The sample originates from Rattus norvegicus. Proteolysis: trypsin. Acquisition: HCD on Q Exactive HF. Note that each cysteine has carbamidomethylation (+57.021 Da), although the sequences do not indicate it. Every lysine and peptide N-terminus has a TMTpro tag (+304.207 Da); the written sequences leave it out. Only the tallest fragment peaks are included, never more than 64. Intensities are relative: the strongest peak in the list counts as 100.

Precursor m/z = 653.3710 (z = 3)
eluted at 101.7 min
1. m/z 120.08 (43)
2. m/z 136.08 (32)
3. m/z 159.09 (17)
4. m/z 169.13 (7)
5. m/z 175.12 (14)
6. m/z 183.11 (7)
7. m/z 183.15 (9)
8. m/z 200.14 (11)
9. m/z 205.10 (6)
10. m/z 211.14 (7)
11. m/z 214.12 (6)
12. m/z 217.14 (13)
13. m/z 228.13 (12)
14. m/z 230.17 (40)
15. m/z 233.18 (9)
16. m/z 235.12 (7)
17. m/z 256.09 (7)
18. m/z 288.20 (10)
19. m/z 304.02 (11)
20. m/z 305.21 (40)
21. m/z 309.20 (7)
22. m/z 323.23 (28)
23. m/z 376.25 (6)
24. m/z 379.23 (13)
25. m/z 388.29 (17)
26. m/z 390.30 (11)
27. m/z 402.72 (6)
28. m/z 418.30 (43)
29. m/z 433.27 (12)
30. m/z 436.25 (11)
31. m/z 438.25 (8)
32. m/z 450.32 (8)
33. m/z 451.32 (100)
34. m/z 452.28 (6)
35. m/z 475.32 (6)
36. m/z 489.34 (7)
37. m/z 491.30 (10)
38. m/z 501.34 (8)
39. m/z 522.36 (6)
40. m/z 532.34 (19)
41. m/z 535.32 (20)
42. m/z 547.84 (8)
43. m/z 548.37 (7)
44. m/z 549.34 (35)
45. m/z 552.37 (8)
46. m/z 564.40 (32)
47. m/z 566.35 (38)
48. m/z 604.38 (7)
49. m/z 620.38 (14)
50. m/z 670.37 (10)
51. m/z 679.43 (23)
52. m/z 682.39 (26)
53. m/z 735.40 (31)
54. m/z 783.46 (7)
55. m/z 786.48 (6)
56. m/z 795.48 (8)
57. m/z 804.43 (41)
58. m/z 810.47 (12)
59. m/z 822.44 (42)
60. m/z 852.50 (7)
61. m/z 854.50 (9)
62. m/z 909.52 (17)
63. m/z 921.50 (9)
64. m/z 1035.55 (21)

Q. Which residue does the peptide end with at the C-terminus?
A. K (lysine).

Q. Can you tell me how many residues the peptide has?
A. The peptide is 12 residues long.

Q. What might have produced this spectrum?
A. IMADSVNIMLDK
Match confidence: secure, 99%

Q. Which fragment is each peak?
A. y1 at 451.32, b1 at 418.30, b5 at 822.44, b5-H2O at 804.43, cleaved tag at 305.21, y2 at 566.35, b2 at 549.34, b4 at 735.40, y3 at 679.43, b7 at 1035.55, b3 at 620.38, y4 at 810.47, a1 at 390.30, b6 at 921.50

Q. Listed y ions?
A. y1, y2, y3 and y4.

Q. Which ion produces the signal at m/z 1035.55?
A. m/z 1035.55 is due to b7, that is, the first 7 residues (IMADSVN), charge 1+.

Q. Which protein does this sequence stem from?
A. Cytochrome P450 4A14 (Cyp4a14, P20817), residues 158 to 169.